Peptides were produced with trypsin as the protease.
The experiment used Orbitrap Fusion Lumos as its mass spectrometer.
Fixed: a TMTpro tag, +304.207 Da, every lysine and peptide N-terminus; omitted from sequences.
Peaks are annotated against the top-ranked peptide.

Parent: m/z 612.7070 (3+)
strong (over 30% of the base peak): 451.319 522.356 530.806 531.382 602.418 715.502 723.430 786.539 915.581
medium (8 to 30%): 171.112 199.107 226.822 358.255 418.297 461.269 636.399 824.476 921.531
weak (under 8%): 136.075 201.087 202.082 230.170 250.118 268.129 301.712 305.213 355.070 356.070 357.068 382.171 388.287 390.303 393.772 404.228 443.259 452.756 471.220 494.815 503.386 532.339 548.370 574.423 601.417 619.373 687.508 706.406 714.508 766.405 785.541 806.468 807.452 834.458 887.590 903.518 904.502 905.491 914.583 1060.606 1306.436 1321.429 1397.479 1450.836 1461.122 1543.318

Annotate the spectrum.
171.11	int. PT-CO
199.11	int. PT
201.09	int. AE
202.08	int. SN
305.21	whole tag
390.30	a1
404.23	y5-NH3²⁺
418.30	b1
451.32	y1
452.76	y6-NH3²⁺
461.27	y6²⁺
471.22	int. PTSNA
503.39	a2
522.36	y2
531.38	b2
574.42	a3
602.42	b3
619.37	y3-NH3
636.40	y3
687.51	a4
706.41	y4-NH3
715.50	b4
723.43	y4
786.54	b5
806.47	y5-H2O
807.45	y5-NH3
824.48	y5
887.59	a6
903.52	y6-H2O
904.50	y6-NH3
915.58	b6
921.53	y6

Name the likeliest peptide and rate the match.
LLALAEPTSNAK
Estimated confidence: 99%

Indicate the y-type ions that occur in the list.
y1, y2, y3, y4, y5 and y6.

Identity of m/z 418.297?
m/z 418.297 corresponds to b1, i.e. the first residue (L), charge 1+.

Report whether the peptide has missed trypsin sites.
No missed cleavages.